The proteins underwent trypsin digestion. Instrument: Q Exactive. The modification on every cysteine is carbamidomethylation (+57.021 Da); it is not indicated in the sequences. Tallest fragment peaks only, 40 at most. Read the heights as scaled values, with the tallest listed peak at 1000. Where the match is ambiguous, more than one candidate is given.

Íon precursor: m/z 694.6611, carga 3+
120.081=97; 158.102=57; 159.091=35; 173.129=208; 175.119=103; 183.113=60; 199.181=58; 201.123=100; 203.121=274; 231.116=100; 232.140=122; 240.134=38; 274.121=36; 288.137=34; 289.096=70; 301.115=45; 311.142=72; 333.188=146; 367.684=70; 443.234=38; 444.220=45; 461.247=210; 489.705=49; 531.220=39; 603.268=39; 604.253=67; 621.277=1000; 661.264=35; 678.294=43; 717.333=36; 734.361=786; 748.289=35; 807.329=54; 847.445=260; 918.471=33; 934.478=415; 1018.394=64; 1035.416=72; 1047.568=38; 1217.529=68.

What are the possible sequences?
MVGENFENGGLSLICQTGR, 0.99

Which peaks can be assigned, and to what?
y5 621.28, y6 734.36, y8 934.48, a2 203.12, y7 847.45, y4 461.25, int(LS-CO) 173.13, y3 333.19, y2 232.14, y1 175.12, b2 231.12, int(LS) 201.12, imm F 120.08, b10 1035.42, y5++ 311.14, y6++ 367.68, int(CQ) 289.10, b12-H2O 1217.53, y5-NH3 604.25, b10-NH3 1018.39, int(LS-H2O) 183.11, b7 807.33, y4-NH3 444.22, int(GEN) 301.12, b6 678.29, y5-H2O 603.27, b5 531.22, y4-H2O 443.23, y9 1047.57, y6-NH3 717.33, int(IC) 274.12, b6-NH3 661.26, b3 288.14